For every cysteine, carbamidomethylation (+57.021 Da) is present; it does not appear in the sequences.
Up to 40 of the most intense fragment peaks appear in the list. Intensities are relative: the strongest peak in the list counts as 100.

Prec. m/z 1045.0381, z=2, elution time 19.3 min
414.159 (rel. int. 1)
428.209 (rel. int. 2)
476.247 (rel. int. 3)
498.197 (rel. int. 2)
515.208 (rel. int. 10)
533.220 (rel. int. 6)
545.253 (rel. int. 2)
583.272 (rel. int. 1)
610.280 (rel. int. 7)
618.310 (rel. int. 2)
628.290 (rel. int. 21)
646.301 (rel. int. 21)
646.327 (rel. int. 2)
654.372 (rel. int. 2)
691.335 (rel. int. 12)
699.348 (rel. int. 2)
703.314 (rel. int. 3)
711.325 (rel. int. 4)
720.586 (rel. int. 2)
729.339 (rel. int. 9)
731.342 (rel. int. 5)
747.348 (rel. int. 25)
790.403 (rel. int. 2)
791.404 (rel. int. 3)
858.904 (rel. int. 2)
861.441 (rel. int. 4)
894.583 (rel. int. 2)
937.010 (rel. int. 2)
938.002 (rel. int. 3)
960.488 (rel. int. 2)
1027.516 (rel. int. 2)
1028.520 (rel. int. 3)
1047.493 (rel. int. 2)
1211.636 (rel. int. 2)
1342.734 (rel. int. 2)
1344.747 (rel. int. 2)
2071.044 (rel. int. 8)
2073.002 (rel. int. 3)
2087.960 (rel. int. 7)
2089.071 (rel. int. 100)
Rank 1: TDGGTTITPALTVAVSQDVSR 90%
Mods: none
Molecular formula: C87H149N25O34
Precursor error: -3.9 ppm
Share of listed intensity explained: 76%
Measured neutral mass: 2088.062 Da
Annotated peaks:
414.16  b5-H2O+
476.25  y4+
515.21  b6-H2O+
533.22  b6+
618.31  a7+
628.29  b7-H2O+
646.30  b7+
691.34  y6+
729.34  b8-H2O+
747.35  b8+
790.40  y7+
861.44  y8+
937.01  y19++
1028.52  b11+
1342.73  y13+
2089.07  p+

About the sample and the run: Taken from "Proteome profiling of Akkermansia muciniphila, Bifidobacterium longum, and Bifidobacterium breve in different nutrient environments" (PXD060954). The analysed material came from Akkermansia muciniphila ATCC BAA-835. Experimental condition: strain: ATCC BAA-835; treatment: monoculture; medium: BHI base medium; material: cell pellet; time: 24 h. The peptides result from digestion with trypsin. Run on timsTOF Pro.